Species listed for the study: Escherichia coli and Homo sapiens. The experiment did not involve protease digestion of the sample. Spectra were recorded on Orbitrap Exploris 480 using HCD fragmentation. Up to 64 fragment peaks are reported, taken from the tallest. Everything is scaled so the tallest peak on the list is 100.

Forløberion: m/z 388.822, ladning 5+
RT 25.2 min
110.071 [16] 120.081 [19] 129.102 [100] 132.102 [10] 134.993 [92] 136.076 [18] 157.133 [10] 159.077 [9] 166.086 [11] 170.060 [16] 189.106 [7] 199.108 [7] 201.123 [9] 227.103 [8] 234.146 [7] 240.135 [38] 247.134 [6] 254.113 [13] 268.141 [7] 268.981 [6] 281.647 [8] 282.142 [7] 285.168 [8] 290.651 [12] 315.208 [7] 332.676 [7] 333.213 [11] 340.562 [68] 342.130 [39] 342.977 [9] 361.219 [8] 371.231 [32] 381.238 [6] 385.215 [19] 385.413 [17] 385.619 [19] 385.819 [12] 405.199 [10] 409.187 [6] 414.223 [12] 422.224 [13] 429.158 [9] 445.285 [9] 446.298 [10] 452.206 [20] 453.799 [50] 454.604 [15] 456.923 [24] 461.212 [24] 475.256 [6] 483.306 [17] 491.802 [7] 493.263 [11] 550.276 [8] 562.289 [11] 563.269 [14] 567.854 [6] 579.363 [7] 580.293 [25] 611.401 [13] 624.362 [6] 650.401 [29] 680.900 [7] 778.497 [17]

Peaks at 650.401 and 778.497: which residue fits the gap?
The gap equals 128.096 and corresponds to lysine (K), which has a residue mass of 128.095.

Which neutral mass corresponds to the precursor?
1939.074 Da, the result of (m/z minus 1.00728) times 5.

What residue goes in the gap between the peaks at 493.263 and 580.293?
The two peaks differ by 87.030; this matches serine (S), residue mass 87.032.

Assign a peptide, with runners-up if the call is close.
QRHASPEDIKKAYRKL, probability 99%

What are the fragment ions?
ion	m/z
y_1	132.102
y_4	579.363
y_5	650.401
y_6	778.497
y_7^2	453.799
y_8^3	340.562
y_9^2	567.854
y_11^2	680.900
b_2	285.168
b_3	422.224
b_4	493.263
b_4^2	247.134
b_5	580.293
b_5^2	290.651
b_8^2	461.212
y_6-17^2	381.238
y_7-17^2	445.285
b_2-17	268.141
b_3-17	405.199
b_4-18	475.256
b_5-18	562.289
b_5-17	563.269
b_5-18^2	281.647
b_5-17^2	282.142
b_8-18^2	452.206
parent-18^5	385.215
parent-17^5	385.413
internal AS	159.077
internal PE-28	199.108
internal PE	227.103
internal PED	342.130
internal SPED	429.158
immonium H	110.071
immonium Y	136.076

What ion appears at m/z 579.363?
What appears at m/z 579.363 is y_4, namely the last 4 residues (YRKL), charge 1+.